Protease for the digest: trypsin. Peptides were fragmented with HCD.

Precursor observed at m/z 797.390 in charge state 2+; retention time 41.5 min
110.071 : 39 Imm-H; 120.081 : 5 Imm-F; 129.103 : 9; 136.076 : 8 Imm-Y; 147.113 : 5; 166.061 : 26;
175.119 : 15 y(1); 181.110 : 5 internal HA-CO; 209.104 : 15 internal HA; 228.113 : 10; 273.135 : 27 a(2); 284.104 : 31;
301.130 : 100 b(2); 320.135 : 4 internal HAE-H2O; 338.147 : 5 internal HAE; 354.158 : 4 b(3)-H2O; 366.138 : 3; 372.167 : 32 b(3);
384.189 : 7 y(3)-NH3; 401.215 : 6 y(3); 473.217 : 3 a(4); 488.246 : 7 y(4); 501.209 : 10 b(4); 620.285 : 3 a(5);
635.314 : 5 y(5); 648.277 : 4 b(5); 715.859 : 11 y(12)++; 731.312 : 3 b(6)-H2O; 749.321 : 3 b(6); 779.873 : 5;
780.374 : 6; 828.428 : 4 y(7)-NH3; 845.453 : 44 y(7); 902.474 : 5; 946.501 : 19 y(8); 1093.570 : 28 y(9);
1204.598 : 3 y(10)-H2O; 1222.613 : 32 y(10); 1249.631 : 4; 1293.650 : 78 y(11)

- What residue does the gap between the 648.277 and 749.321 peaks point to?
  The observed gap, 101.044, agrees with the residue mass of threonine (T), 101.048.

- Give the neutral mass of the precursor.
  Result 1592.765 Da; calc: (m/z − 1.00728) × 2.

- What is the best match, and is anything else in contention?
  YHAEFTPLFSPER
Certainty: 0.99
Alternative assignments: none found

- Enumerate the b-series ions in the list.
  b2, b3, b4, b5 and b6.